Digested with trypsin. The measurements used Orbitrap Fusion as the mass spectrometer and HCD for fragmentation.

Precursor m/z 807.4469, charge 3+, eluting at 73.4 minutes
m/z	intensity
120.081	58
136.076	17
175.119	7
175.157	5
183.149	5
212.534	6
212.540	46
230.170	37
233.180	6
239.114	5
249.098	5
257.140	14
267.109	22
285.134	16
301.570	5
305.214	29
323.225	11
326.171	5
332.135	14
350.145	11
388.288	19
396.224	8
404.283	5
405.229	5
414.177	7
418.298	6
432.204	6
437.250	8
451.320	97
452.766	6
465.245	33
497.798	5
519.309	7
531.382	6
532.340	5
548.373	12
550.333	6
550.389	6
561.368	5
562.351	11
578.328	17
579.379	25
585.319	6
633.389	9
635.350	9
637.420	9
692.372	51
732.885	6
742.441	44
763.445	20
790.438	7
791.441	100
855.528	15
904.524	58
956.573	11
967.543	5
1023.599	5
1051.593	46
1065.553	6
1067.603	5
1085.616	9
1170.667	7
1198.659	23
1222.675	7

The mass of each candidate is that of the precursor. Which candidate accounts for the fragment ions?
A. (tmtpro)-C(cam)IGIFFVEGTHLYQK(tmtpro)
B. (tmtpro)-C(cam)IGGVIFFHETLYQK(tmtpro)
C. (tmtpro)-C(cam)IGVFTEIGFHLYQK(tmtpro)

B: (tmtpro)-C(cam)IGGVIFFHETLYQK(tmtpro).

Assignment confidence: 99%
Ions assigned: 451.320 y1, 579.379 y2, 742.441 y3, 855.528 y4, 956.573 y5, 1085.616 y6, 1222.675 y7, 465.245 b1, 578.328 b2, 635.350 b3, 692.372 b4, 791.441 b5, 904.524 b6, 1051.593 b7, 1198.659 b8, 732.885 b10²⁺, 561.368 y2-H2O, 562.351 y2-NH3, 1067.603 y6-H2O, 437.250 a1, 550.333 a2, 763.445 a5, 1023.599 a7, 1170.667 a8, 239.114 internal-HE-CO, 249.098 internal-HE-H2O, 257.140 internal-FH-CO, 267.109 internal-HE, 285.134 internal-FH, 414.177 internal-FHE, 432.204 internal-FFH, 120.081 F immonium, 136.076 Y immonium, 305.214 intact tag